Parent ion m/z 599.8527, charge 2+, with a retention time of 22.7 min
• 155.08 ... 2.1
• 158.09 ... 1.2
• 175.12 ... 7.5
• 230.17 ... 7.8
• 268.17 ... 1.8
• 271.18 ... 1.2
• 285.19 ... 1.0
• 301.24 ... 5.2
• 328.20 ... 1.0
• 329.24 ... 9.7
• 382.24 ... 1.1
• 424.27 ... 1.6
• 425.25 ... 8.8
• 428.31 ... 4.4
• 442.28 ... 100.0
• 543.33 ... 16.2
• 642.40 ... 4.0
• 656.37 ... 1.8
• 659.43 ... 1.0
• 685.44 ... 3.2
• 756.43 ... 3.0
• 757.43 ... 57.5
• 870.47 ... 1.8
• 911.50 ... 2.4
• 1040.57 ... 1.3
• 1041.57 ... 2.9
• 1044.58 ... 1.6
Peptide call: (tmt)-VVDVDPGLR - confident
Mods: a TMT 6/10/11-plex tag on the N-terminus
Formula: C50[13C]4H92N13[15N]O16
Error: -1.0 ppm
Bonds covered: 7 of 8
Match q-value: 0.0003
Measured neutral mass: 1197.691 Da
Labelled peaks: 442.28 y4, 757.43 b5, 543.33 b3, 329.24 b1, 425.25 y4-NH3, 230.17 intact tag, 175.12 y1, 301.24 a1, 428.31 b2, 642.40 b4, 911.50 b7, 155.08 internal-PG, 268.17 internal-PGL, 656.37 y6, 870.47 y8, 424.27 y4-H2O, 271.18 y2-NH3, 158.09 y1-NH3, 328.20 y3-NH3

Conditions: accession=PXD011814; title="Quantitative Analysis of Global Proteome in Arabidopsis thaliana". The specimen is from Arabidopsis thaliana. Sample conditions: material: seedling. Protease for the digest: trypsin. Measured on Q Exactive (HCD).